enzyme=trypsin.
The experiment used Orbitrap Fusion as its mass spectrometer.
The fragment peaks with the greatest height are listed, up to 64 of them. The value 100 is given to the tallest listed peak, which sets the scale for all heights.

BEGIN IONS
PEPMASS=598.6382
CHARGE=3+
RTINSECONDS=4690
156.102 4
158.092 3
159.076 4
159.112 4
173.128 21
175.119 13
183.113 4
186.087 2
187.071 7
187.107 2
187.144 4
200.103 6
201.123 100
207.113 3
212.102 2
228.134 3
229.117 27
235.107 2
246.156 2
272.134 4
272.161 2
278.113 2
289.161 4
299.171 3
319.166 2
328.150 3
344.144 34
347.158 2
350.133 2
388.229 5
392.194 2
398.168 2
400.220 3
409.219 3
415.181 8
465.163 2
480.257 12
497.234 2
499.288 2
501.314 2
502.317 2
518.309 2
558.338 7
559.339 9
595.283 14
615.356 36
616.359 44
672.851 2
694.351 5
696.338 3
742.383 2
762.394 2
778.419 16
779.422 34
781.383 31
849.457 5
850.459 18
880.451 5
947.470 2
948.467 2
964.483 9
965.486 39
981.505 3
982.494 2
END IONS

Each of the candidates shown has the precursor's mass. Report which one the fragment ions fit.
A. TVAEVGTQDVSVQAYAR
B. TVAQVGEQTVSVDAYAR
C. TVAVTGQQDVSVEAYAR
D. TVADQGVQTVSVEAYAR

Best fit: B
A count of matched b and y ions gives 6 for A, 13 for B, 6 for C and 6 for D.

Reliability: confident
Ion assignments:
y1-NH3	158.092
a2	173.128
y1	175.119
b2-H2O	183.113
b2	201.123
y2	246.156
b3	272.161
int(VAQ)	299.171
int(DAY)	350.133
y3-NH3	392.194
b4	400.220
y3	409.219
y4	480.257
b5	499.288
y5	595.283
y6	694.351
y7	781.383
y8	880.451
y9	981.505